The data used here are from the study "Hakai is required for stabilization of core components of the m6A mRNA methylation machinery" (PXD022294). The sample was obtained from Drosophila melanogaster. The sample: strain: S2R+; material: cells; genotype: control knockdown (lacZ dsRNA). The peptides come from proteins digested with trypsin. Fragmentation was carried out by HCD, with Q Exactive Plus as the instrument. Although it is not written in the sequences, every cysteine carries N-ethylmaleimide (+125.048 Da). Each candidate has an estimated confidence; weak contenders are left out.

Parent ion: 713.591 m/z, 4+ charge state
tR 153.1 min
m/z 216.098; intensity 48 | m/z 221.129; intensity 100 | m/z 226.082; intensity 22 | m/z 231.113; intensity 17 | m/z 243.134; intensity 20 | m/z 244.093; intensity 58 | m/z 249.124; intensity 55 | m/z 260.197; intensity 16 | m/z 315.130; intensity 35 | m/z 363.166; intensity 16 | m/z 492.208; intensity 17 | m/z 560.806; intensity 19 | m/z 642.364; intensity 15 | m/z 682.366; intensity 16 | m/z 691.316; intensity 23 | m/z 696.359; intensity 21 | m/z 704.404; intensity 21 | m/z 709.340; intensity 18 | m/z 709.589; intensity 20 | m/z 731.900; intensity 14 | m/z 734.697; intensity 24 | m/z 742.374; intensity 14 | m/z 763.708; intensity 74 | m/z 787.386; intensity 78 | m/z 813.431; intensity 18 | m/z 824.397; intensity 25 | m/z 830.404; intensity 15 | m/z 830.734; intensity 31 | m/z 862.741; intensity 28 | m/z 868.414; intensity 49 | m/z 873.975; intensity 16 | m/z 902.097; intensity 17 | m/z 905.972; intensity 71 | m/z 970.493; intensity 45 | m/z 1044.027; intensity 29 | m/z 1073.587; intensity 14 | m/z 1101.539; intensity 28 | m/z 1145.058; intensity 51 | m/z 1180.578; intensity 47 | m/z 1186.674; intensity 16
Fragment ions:
216.098,internal TN
221.129,a2
226.082,internal NE-H2O
231.113,b2-H2O
244.093,internal NE
249.124,b2
260.197,y2
315.130,internal NEA
363.166,b3
492.208,b4
560.806,y10++
682.366,y12++
696.359,y18+++
709.340,precursor-NH3++++
709.589,precursor-NH3++++ isotope
731.900,y13++
734.697,y19+++
763.708,y20+++
787.386,y21+++
813.431,y14++
830.404,y22+++
830.734,y22+++ isotope
868.414,y23+++
873.975,y16-CH4SO++
902.097,y24+++
905.972,y16++
970.493,y17++
1044.027,y18++
1101.539,y19++
1145.058,y20++
1180.578,y21++
ID: FTNEASDFEGQYVKDSDKQIM[Oxidation]AALK - 0.99
Chemical formula: C124H191N31O44S
Monoisotopic mass: 2850.3382 Da
Backbone bonds with an ion: 14 of 24
From protein: Isoleucine--tRNA ligase, cytoplasmic (IleRS, Q8MSW0)
Organism: Drosophila melanogaster
Observed mass: 2850.335 Da
Order not shown by the fragments: G10-Q11, K14-D15, S16-A23, L24-K25